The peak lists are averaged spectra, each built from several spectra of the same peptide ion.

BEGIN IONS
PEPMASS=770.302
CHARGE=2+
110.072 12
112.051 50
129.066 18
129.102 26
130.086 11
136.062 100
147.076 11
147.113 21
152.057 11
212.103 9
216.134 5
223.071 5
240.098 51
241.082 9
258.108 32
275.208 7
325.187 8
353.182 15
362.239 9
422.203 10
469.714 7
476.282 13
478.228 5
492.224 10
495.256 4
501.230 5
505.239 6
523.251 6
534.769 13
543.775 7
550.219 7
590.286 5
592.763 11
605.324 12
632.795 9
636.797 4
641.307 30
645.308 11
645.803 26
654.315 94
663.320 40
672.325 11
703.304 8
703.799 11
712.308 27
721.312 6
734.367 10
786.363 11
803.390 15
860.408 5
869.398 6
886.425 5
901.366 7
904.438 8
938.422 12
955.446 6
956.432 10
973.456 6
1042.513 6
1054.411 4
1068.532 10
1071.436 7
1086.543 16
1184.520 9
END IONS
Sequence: EQLS[+79.9663]TS[+79.9663]EENSKK
P(correct): 90%
Molecular formula: C55H96N16O31P2 | Monoisotopic mass: 1538.5903 Da | Intensity explained: 29% | Backbone bonds with an ion: 8 of 11
Peak labels: 147.113 = y1; 275.208 = y2; 362.239 = y3; 476.282 = y4; 605.324 = y5; 734.367 = y6; 901.366 = y7; 258.108 = b2; 129.102 = y1-H2O; 130.086 = y1-NH3; 803.390 = y7-H3PO4; 904.438 = y8-H3PO4; 1071.436 = y9-H3PO4; 1184.520 = y10-H3PO4; 592.763 = y10-H3PO4²⁺; 240.098 = b2-H2O; 241.082 = b2-NH3; 353.182 = b3-H2O; 721.312 = precursor-H3PO4²⁺

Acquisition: Species sampled: Escherichia coli. Fragmented by HCD.